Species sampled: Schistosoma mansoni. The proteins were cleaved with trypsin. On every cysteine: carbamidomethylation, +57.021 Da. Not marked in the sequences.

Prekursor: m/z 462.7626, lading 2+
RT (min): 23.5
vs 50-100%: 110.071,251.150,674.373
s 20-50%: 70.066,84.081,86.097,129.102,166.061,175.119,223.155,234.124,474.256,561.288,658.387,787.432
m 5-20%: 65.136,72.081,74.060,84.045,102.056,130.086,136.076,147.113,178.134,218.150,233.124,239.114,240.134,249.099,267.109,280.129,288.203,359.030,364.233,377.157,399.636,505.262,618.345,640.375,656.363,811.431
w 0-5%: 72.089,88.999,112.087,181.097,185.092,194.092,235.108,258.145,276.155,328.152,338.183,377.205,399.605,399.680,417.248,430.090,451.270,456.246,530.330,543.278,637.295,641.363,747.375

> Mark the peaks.
- imm(P), 70.066
- imm(T), 74.060
- imm(E-H2O), 84.045
- imm(K-NH3), 84.081
- imm(L/I), 86.097
- imm(E), 102.056
- imm(H), 110.071
- y1-H2O, 129.102
- y1-NH3, 130.086
- y1, 147.113
- int. SP, 185.092
- a2, 223.155
- b2, 251.150
- y2-H2O, 258.145
- y2, 276.155
- int. PTE, 328.152
- int. HLS, 338.183
- b3, 364.233
- y3, 377.205
- b4, 451.270
- y4-H2O, 456.246
- y4, 474.256
- y5-H2O, 543.278
- y5, 561.288
- y6-H2O, 656.363
- y6, 674.373
- y7, 811.431

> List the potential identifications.
LHLSPTEK
Assignment confidence: confident
Close rivals: none close

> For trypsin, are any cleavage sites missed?
No site was missed.

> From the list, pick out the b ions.
b2, b3 and b4.

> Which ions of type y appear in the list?
y1, y2, y3, y4, y5, y6 and y7.

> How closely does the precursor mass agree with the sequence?
theoretical_mz=462.7611; error=+3.3 ppm.